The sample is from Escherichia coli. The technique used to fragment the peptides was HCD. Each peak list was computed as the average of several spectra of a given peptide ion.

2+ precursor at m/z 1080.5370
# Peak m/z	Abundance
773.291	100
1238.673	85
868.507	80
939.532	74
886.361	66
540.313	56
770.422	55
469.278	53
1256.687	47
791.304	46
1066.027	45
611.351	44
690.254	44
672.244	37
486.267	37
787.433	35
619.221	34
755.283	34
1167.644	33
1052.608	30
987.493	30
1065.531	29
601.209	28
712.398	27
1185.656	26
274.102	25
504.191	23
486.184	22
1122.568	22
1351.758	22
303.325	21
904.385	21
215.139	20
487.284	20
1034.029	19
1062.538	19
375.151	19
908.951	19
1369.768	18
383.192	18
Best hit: SGETEDATIADLAVGTAAGQIK(ac)
How sure: 90%
Modified residues: acetylation on K22; Elemental formula: C90H150N24O37; Intensity explained: 64%; Backbone bonds with an ion: 10 of 21; Residues whose order the peaks leave open: S1-E3, D11-V14, G15-A18, G19-K22
Assignments:
215.139 int(TI)
274.102 b3
375.151 b4
469.278 y4-H2O
486.184 b5-H2O
487.284 y4
504.191 b5
601.209 b6-H2O
619.221 b6
672.244 b7-H2O
690.254 b7
712.398 y7-H2O
773.291 b8-H2O
787.433 y8
791.304 b8
886.361 b9-H2O
904.385 b9
939.532 y10-H2O
1052.608 y11-H2O
1167.644 y12-H2O
1185.656 y12
1238.673 y13-H2O
1256.687 y13
1351.758 y14-H2O
1369.768 y14